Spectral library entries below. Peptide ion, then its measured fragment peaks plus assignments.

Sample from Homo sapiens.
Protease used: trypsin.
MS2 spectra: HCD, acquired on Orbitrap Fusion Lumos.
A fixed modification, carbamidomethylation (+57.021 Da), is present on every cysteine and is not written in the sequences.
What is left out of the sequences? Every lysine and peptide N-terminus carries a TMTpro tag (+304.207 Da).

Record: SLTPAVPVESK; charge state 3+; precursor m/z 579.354
141.103[0.018] (internal PA-28)
149.045[0.017]
159.563[0.011]
169.097[0.013] (internal PA)
169.128[0.011]
169.133[0.176] (internal VP-28)
178.408[1.000]
197.128[0.066] (internal VP)
209.078[0.012]
230.171[0.017]
268.166[0.011] (internal PAV)
271.115[0.018]
283.115[0.016]
305.214[0.021] (tag ion)
323.225[0.014]
326.171[0.025] (internal PVE)
343.214[0.050]
357.152[0.027]
392.247[0.018] (b1)
432.262[0.082] (y5^2)
451.320[0.069] (y1)
475.004[0.012]
499.796[0.011]
505.331[0.044] (b2)
538.352[0.116] (y2)
562.354[0.015]
588.369[0.060] (b3-18)
606.379[0.193] (b3)
649.384[0.034] (y3-18)
667.395[0.226] (y3)
746.475[0.033] (a5)
766.464[0.070] (y4)
773.468[0.015]
774.468[0.247] (b5)
845.542[0.034] (a6)
863.516[0.153] (y5)
873.537[0.131] (b6)
929.399[0.015]
929.460[0.012]
1112.726[0.013]
Estimated confidence: near certain, 99%

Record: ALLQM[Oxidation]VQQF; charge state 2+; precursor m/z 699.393
120.081[0.157] (imm(F))
166.086[0.187] (y1)
178.407[0.709]
178.413[0.084]
212.103[0.074]
219.116[0.138]
228.134[0.101] (internal VQ)
230.170[0.085]
231.113[0.126]
239.114[0.104]
240.098[0.238]
257.124[0.112] (internal QQ)
276.134[0.499] (y2-18)
277.118[0.395] (y2-17)
294.145[0.118] (y2)
301.714[0.220]
305.214[0.078] (tag ion)
365.743[0.378]
375.170[0.096] (internal QM[Oxidation]V)
376.252[0.349] (b1)
387.166[0.104]
404.193[0.191] (y3-18)
405.177[0.083] (y3-17)
407.262[0.136]
430.256[0.105]
439.261[0.712]
442.798[0.137]
451.320[0.108]
489.336[0.800] (b2)
520.825[0.112]
602.420[0.864] (b3)
702.484[0.075] (a4)
730.479[1.000] (b4)
813.516[0.334] (b5-64)
877.514[0.591] (b5)
912.584[0.149] (b6-64)
948.587[0.083] (a6)
976.582[0.257] (b6)
1040.642[0.100] (b7-64)
1104.639[0.087] (b7)
Estimated confidence: near certain, 99%

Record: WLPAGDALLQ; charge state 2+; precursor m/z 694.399
112.838[0.014]
147.077[0.278] (y1)
169.097[0.018] (internal PA)
178.404[0.012]
178.411[0.019]
199.181[0.013]
226.119[0.023] (internal PAG)
243.134[0.035] (y2-17)
244.093[0.018] (internal AGD)
260.161[0.219] (y2)
288.696[0.016]
305.215[0.012] (tag ion)
341.146[0.399] (internal PAGD)
351.220[0.073]
384.188[0.010]
386.738[0.051]
412.183[0.092] (internal PAGDA)
415.249[0.022]
454.230[0.020]
463.300[0.034] (a1)
472.763[0.046]
491.295[0.245] (b1)
497.272[0.019]
508.281[0.018]
525.267[0.028] (internal PAGDAL)
576.384[0.038] (a2)
603.377[0.020]
604.379[1.000] (b2)
610.357[0.013]
630.395[0.026]
744.474[0.014] (a4)
772.469[0.089] (b4)
829.490[0.030] (b5)
944.517[0.358] (b6)
987.559[0.035] (a7)
1015.553[0.545] (b7)
1100.643[0.044] (a8)
1128.637[0.177] (b8)
1241.722[0.021] (b9)
Estimated confidence: near certain, 99%

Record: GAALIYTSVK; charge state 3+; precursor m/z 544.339
120.081[0.035]
136.076[0.451] (imm(Y))
159.113[0.036]
171.076[0.031]
178.406[0.189]
178.412[0.069]
192.102[0.024]
207.112[0.021]
230.170[0.044]
237.123[0.045] (internal YT-28)
247.107[0.045] (internal YT-18)
265.118[0.041] (internal YT)
305.214[0.040] (tag ion)
309.200[0.023]
316.129[0.040]
334.139[0.027]
365.742[0.047]
406.262[0.023]
433.273[0.055] (b2)
451.320[0.606] (y1)
504.310[0.363] (b3)
538.352[0.023]
550.388[0.255] (y2)
572.337[0.024]
589.399[0.064] (a4)
590.347[0.045]
595.374[0.058]
616.392[0.038]
617.394[1.000] (b4)
637.421[0.287] (y3)
689.415[0.066]
702.484[0.032] (a5)
729.476[0.024]
730.478[0.639] (b5)
738.468[0.168] (y4)
748.453[0.023]
883.520[0.041] (y5-18)
893.542[0.052] (b6)
901.531[0.072] (y5)
1063.610[0.025] (b8-18)
Estimated confidence: near certain, 99%